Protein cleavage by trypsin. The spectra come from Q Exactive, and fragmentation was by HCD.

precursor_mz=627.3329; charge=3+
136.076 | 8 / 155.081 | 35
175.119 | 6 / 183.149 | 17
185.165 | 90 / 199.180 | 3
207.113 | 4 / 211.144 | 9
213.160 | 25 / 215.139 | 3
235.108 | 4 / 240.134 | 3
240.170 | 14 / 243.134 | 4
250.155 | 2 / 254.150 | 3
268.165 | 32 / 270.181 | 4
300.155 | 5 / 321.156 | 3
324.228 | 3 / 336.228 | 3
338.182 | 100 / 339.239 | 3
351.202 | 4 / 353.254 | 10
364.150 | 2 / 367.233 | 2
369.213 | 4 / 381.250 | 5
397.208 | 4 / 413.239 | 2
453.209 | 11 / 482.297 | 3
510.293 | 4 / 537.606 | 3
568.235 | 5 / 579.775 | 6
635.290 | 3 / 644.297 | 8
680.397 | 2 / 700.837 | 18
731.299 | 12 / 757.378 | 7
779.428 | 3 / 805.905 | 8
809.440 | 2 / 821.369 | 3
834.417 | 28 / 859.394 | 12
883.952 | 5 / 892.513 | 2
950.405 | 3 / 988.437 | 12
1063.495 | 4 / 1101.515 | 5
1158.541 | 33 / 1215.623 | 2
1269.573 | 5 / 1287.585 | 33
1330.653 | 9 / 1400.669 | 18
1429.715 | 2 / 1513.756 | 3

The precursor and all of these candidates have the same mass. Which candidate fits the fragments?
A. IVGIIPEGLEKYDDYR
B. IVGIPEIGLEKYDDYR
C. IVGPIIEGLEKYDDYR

Option: C; peptide: IVGPIIEGLEKYDDYR. b and y ions that find a matching peak: 17 for A, 17 for B and 22 for C.

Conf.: 0.99
Assigned peaks:
y1 175.119
y2 338.182
y3 453.209
y4 568.235
y5 731.299
y6 859.394
y7 988.437
y8 1101.515
y9 1158.541
y9 2+ 579.775
y10 1287.585
y10 2+ 644.297
y11 1400.669
y11 2+ 700.837
y12 1513.756
y12 2+ 757.378
y13 2+ 805.905
y13 3+ 537.606
y14 2+ 834.417
y15 2+ 883.952
b2 213.160
b3 270.181
b4 367.233
y2-NH3 321.156
y10-H2O 1269.573
y10-H2O 2+ 635.290
a2 185.165
a4 339.239
internal-GP 155.081
internal-PI-CO 183.149
internal-PI 211.144
internal-IE-CO 215.139
internal-IE 243.134
internal-VGP 254.150
internal-GPI 268.165
internal-IEG 300.155
internal-PII 324.228
internal-GPII 381.250
internal-IIEG 413.239
internal-PIIEG 510.293
imm. Y 136.076